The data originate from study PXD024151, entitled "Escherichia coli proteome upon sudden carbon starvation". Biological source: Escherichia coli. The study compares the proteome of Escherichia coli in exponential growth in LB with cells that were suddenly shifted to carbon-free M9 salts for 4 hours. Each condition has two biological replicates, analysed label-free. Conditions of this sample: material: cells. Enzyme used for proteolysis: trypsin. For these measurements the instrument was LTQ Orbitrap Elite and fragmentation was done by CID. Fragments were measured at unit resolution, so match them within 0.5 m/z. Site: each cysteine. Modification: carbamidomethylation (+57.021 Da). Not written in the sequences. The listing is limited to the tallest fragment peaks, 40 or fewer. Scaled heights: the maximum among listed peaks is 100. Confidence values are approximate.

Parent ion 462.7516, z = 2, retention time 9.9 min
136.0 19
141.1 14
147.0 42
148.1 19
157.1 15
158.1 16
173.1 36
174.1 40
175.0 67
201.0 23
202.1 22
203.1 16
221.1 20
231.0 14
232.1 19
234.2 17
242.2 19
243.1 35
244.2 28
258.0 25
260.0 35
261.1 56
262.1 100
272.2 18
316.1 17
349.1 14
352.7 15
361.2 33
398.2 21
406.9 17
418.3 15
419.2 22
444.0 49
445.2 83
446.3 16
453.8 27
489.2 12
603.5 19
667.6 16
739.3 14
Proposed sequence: YGTNKVSR
Est. probability: 99%
Monoisotopic mass: 923.4825 Da
Protein match: Glutamate synthase [NADPH] large chain (gltB, P09831)
Residues: 899-906
Species: Escherichia coli
Precursor neutral mass: 923.489 Da
Labelled peaks:
262.1  y2
175.0  y1
361.2  y3
453.8  prec-H2O++
419.2  b4-NH3
221.1  b2
603.5  y5
158.1  y1-NH3
352.7  y6++
157.1  y1-H2O
489.2  y4